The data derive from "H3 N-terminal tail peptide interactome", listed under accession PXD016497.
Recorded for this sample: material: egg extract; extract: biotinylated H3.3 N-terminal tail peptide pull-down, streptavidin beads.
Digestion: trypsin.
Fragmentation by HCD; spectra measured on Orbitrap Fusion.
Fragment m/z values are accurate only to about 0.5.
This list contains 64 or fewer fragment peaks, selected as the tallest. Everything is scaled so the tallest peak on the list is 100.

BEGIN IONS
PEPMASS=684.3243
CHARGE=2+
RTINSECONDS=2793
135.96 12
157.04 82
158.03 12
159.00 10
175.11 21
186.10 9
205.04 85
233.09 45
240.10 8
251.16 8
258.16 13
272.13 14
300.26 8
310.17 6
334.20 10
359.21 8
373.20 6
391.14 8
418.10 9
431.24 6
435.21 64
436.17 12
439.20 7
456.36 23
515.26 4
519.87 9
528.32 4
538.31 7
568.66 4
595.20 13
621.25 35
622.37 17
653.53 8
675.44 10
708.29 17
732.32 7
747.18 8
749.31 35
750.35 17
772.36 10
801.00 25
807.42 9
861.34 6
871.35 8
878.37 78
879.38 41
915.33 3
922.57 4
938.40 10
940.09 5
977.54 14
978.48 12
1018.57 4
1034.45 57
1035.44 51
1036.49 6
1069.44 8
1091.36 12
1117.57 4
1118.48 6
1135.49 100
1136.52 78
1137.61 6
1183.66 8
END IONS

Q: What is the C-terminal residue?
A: R, that is, arginine.

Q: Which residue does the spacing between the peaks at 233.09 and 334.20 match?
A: The gap is 101.11, which matches threonine (T), residue mass 101.05.

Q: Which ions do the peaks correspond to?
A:
mz,ion
175.11,y1 +R
435.21,y3 +PY
621.25,y4 +W
749.31,y5 +Q
878.37,y6 +E
977.54,y7 +V
1034.45,y8 +G
1135.49,y9 +T
233.09,b2 +TM
334.20,b3 +T
391.14,b4 +G
747.18,b7 +VEQ
157.04,y1-H2O
418.10,y3-NH3
732.32,y5-NH3
861.34,y6-NH3
1117.57,y9-H2O
1118.48,y9-NH3
373.20,b4-H2O
915.33,b8-H2O
205.04,a2
675.44,precursor-H2O++
135.96,Y immonium
159.00,W immonium
436.17,y3 iso1
622.37,y4 iso1
750.35,y5 iso1
879.38,y6 iso1
1136.52,y9 iso1

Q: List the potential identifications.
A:
1. TMTGVEQWPYR	almost certain

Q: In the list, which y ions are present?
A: y1, y3, y4, y5, y6, y7, y8 and y9.

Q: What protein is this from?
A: T-complex protein 1 subunit gamma (cct3, P50143), residues 427 to 437 (not unique: other genes encoding it, 3).

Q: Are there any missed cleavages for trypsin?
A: Zero.